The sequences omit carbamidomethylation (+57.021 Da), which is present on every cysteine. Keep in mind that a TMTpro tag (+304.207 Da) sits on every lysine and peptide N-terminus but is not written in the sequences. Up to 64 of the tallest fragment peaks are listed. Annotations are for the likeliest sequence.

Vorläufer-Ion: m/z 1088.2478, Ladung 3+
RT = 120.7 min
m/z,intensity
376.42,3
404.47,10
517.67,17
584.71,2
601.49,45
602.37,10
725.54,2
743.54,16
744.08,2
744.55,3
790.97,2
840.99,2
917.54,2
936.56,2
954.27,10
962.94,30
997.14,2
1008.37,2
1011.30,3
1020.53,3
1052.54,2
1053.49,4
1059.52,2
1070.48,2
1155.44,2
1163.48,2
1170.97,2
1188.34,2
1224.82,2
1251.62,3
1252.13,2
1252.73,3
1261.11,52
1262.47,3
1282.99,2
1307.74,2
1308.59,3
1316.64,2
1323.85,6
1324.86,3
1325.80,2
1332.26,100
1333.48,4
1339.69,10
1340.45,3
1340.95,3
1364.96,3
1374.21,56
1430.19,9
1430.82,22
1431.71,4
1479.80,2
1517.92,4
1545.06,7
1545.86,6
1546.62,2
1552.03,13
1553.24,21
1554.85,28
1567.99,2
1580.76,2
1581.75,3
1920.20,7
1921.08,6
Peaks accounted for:
y5 601.49
y16^2 962.94
y22^2 1261.11
y25^2 +LPE 1430.19
b1 +V 404.47
b2 +L 517.67
b4 +PE 743.54
b9 1224.82
b10 +D 1339.69
b25^2 1545.06
y11-17 1307.74
y17-18^2 1011.30
y24-18^2 1364.96
a1 376.42
y25^3 or y16-17^2 954.27
y5+i 602.37
Suggested sequence: VLPEPPSAEDQLWTAPELLRDPSLER, 0.90
Mods: only the fixed ones
Matched intensity: 39%
Cleavages seen: 7 of 25
Protein match: Retinal guanylyl cyclase 1 (Gucy2e, P52785)
Protein's organism: Mus musculus
Order not shown by the fragments: P3-E4, P5-E9, Q11-D21, P22-E25

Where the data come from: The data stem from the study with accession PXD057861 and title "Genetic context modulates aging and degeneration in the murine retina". The sample derives from Mus musculus. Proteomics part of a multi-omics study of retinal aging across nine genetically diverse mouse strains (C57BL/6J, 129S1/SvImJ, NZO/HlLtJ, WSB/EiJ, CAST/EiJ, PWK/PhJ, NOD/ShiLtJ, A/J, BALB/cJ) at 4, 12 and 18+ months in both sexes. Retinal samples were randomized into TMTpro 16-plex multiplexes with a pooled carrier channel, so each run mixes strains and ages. The sample: material: retina; mixed conditions: nine mouse strains at 4, 12 and 18 months, both sexes, plus pooled carrier channel. Cleavage enzyme: trypsin. Note that the data were acquired on Orbitrap Eclipse with CID fragmentation. The fragment scans are low resolution (about ±0.5 m/z).